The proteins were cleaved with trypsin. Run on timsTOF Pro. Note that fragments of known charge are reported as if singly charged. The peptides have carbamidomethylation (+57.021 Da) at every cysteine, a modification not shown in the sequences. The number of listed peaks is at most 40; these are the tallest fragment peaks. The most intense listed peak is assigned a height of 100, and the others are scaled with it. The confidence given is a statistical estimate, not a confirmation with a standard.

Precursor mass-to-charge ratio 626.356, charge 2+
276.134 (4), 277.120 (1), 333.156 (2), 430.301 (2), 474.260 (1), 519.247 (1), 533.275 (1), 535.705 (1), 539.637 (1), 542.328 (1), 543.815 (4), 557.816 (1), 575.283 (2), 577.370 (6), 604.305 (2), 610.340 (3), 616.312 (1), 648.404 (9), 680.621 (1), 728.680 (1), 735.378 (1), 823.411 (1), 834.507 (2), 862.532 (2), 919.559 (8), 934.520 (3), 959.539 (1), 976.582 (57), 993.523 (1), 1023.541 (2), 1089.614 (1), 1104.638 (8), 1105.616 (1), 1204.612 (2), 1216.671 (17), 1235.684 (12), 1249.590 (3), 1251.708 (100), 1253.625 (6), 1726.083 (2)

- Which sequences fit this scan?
  - FQGGK(hib)AFGLLK (0.90)

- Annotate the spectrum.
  {"276.134": "b2", "333.156": "b3", "430.301": "y4", "577.370": "y5", "604.305": "b5", "648.404": "y6", "862.532": "y7", "919.559": "y8", "976.582": "y9", "1104.638": "y10", "1251.708": "p"}

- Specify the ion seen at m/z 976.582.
  Peak at m/z 976.582, assigned y9: the last 9 residues (GGKAFGLLK), charge 1+.

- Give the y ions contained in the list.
  y4, y5, y6, y7, y8, y9 and y10.

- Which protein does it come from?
  Allograft inflammatory factor 1-like (Aif1l, Q9EQX4), residues 9 to 19.